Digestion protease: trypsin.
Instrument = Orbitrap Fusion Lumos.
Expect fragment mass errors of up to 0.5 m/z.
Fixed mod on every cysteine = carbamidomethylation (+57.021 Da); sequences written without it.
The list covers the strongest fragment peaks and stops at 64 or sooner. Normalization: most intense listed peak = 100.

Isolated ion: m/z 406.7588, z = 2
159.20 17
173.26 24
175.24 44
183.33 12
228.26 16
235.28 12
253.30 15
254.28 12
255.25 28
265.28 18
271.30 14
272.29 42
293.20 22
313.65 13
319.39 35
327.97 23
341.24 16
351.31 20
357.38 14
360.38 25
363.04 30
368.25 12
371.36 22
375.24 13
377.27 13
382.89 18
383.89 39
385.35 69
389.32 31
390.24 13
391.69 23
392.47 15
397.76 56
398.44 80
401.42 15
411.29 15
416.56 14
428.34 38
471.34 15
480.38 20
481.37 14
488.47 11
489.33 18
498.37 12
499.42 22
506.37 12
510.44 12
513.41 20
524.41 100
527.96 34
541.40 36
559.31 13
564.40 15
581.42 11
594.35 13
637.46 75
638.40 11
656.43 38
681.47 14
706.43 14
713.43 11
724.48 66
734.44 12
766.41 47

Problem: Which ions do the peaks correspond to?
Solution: y1 +R (175.24), y3 +LP (385.35), y4 +R (541.40), y5++ +L (327.97), b2 +TG (159.20), b4 +LR (428.34), b4-NH3 (411.29), y2-NH3 or b3-NH3 (255.25), y4++ or b5++ (271.30), y2 or b3 (272.29), b5-NH3 or y4-NH3 (524.41), prec-H2O++ (397.76)

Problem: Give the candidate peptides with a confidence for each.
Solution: TGLRLPR (fairly confident)

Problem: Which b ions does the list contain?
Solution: b2 and b4.